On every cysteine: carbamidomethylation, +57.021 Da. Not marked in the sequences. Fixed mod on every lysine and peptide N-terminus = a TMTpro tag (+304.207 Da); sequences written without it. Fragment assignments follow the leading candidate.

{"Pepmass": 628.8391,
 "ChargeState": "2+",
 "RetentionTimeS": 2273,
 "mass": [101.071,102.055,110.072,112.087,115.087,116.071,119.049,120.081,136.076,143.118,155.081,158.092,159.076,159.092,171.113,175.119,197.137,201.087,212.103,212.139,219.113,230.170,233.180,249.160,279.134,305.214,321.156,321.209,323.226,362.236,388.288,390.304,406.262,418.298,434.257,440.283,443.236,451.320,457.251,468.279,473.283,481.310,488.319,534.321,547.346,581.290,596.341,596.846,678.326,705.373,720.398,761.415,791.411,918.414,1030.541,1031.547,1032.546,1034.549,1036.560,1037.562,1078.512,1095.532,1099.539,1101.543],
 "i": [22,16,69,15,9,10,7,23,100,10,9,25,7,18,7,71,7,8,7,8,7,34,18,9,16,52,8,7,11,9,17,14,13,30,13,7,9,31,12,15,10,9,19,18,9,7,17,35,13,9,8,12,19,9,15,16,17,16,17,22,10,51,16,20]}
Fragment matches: 175.12 (y1 +R), 406.26 (b1 +T), 534.32 (b2 +Q), 720.40 (b3 +W), 158.09 (y1-NH3), 321.16 (y2-NH3), 101.07 (imm(Q)), 112.09 (imm(R-NH3)), 136.08 (imm(Y)), 159.09 (imm(W)), 305.21 (whole tag)
Peptide call: TQWAQYR
P(correct): 75%
Measured neutral mass: 1255.664 Da

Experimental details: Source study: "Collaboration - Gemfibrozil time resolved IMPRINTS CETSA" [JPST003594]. Sample source (organism): Homo sapiens. Conditions of this sample: strain: PC3; fraction: 12. Protease for the digest: trypsin. Instrument = Q Exactive; fragmentation = HCD.